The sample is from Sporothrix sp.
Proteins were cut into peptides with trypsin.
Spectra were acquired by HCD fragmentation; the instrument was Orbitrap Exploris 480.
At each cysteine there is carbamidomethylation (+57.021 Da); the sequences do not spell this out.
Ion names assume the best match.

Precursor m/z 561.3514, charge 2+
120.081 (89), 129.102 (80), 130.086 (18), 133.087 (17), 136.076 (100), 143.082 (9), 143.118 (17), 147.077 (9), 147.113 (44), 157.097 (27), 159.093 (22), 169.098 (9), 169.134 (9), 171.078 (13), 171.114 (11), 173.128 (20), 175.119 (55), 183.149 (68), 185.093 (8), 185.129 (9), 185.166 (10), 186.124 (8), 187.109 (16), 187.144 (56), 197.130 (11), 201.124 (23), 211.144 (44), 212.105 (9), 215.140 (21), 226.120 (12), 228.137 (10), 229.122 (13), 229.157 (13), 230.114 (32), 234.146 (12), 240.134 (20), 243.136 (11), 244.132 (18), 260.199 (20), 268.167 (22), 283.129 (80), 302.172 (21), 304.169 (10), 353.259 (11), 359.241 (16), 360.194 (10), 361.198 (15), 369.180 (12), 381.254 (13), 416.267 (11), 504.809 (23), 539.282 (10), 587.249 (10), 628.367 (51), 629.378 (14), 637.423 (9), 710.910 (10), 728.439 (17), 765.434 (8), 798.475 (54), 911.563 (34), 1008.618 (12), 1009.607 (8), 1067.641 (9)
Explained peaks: 147.113 is y1 | 260.199 is y2 | 628.367 is y6 | 798.475 is y8 | 911.563 is y9 | 1008.618 is y10 | 504.809 is y10^2 | 211.144 is b2 | 381.254 is b4 | 129.102 is y1-18 | 130.086 is y1-17 | 183.149 is a2 | 353.259 is a4 | 268.167 is PLG internal | 369.180 is PEAA internal
Possible identities:
#1 IPLGLPEAALK	weak, 50%
#2 IPLGLPEAAIK	weak, 50%
Measured neutral mass: 1120.688 Da